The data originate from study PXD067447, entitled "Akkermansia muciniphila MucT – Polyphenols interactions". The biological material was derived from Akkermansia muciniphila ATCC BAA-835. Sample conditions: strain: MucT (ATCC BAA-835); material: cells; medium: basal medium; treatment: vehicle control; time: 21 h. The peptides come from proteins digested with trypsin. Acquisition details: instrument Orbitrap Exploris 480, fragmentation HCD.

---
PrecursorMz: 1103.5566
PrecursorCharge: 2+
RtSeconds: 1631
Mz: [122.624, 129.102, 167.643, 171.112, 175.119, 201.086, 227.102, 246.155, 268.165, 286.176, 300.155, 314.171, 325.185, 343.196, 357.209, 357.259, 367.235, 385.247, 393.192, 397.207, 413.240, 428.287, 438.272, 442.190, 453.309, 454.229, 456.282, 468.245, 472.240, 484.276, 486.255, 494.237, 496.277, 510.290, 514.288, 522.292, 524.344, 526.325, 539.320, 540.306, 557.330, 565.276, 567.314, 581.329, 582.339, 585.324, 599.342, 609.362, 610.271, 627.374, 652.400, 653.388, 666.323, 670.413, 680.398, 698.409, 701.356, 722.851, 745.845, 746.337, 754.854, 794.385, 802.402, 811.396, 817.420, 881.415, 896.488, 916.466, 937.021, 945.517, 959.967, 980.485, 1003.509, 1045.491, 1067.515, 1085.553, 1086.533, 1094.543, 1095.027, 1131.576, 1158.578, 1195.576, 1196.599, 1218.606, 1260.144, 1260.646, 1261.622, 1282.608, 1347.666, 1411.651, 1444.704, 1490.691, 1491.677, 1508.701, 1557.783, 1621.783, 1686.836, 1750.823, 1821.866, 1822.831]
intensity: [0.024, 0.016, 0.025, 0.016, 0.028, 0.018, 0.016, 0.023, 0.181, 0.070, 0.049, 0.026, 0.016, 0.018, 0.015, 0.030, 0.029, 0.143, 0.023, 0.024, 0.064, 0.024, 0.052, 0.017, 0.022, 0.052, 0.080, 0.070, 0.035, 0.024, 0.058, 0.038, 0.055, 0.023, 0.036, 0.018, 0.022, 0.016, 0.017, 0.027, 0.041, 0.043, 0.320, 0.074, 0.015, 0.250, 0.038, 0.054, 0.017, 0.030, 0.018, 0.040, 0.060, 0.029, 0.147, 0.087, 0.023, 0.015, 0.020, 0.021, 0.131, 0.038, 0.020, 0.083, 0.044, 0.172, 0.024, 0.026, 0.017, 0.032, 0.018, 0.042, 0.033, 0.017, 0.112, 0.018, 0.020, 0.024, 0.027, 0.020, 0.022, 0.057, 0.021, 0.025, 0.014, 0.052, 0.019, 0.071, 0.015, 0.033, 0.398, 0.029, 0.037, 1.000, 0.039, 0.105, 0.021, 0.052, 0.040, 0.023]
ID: ATIVAELPESQSVSQTATM(+15.99)AR
Conf.: 99%
Runners-up: n/a
PTMs: oxidation on M19
Molecular formula: C91H156N26O35S
Calculated mass: 2205.0947 Da
Protein match: Ice-binding protein C-terminal domain-containing protein (Amuc_0789, B2UQ88)
Protein's organism: Akkermansia muciniphila
Cleavage: one end was not made by the enzyme
Assigned peaks: 1508.701: y14, 1444.704: y14-64, 567.314: b6-18, 585.324: b6, 268.165: b3-18, 881.415: y8, 680.398: b7-18, 385.247: b4, 754.854: y14^2, 1067.515: y10, 1621.783: y15, 698.409: b7, 811.396: y15^2, 456.282: b5, 1282.608: y12, 286.176: b3, 413.240: internal-IVAE, 666.323: y6, 1195.576: y11, 438.272: b5-18, 1750.823: y16, 300.155: internal-VAE, 817.420: y8-64, 565.276: y5, 980.485: y9, 557.330: a6, 1821.866: y17, 1557.783: y15-64, 494.237: y4, 794.385: y7, 1491.677: y14-17, 1411.651: y13, 367.235: b4-18, 1490.691: y14-18, 670.413: a7, 175.119: y1, 314.171: internal-AEL, 1218.606: y12-64, 428.287: a5, 1094.543: p-18^2, 246.155: y2, 393.192: y3, 1686.836: y16-64, 746.337: y14-17^2, 745.845: y14-18^2, 1131.576: y11-64, 201.086: internal-AE, 442.190: internal-PESQ, 227.102: internal-PE, 171.112: internal-VA, 722.851: y14-64^2